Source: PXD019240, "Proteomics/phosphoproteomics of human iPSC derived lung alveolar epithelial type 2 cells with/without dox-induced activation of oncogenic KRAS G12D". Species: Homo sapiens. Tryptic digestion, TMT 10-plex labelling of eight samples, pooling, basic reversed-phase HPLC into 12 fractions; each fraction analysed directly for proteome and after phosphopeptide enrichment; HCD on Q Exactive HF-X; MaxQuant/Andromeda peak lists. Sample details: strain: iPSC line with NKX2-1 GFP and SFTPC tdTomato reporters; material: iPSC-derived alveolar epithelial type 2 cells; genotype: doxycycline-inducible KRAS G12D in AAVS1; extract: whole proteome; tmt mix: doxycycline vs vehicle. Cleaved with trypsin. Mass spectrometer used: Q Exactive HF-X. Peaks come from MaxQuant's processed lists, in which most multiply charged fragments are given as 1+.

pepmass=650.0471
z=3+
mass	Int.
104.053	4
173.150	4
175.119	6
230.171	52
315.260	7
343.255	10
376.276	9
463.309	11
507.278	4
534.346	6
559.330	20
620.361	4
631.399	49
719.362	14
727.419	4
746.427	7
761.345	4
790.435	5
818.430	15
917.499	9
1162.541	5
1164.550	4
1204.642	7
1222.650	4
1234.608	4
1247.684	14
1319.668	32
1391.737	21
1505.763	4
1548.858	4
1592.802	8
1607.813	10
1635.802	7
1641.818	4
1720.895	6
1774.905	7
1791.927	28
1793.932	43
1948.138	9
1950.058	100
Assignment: (+229.16)-GGYIPK(+229.16)TNEELLR
Confidence in the match: 90%
Theoretical neutral mass: 1947.1195 Da
Precursor mass error: -0.0 ppm
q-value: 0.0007
Protein's organism: Homo sapiens
Neutral mass: 1947.119 Da
Stretches of unproven order: G1-Y3, P5-L12
What each peak is:
175.119 → y1
230.171 → whole tag
507.278 → b3
620.361 → b4
1948.138 → p